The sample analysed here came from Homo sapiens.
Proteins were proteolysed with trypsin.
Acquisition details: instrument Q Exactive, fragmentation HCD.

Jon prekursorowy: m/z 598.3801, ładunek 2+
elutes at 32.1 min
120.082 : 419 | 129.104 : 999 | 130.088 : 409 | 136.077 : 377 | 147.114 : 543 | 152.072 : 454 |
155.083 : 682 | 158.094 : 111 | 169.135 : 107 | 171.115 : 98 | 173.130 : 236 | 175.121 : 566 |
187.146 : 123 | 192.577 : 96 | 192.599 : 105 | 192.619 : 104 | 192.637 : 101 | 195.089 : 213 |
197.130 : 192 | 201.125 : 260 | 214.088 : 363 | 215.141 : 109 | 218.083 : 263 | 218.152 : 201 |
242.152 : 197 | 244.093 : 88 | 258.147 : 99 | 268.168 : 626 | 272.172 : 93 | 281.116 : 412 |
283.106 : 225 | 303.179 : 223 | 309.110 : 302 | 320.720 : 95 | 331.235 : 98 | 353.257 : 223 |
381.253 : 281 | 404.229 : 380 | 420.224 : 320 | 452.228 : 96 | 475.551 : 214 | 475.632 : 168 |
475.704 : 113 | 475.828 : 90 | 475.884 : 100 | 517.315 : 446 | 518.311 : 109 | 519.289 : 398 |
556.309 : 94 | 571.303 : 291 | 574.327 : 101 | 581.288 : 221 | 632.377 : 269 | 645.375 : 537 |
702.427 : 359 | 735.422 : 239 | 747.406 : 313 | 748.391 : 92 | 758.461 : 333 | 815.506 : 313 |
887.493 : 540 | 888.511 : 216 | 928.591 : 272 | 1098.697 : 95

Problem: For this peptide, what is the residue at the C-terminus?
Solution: K, lysine.

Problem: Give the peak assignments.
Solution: y1 +K 147.114; y2 +A 218.152; y3 +L 331.235; y5 +QD 574.327; y6 +K 702.427; y7 +L 815.506; y8 +L 928.591; y10 +GL 1098.697; b2 +PG 155.083; b3 +L 268.168; b4 +L 381.253; y1-H2O 129.104; y1-NH3 130.088; y2-NH3 201.125; y5-H2O 556.309; a4 353.257

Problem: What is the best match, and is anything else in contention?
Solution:
1. PGLLLKQDLAK 0.99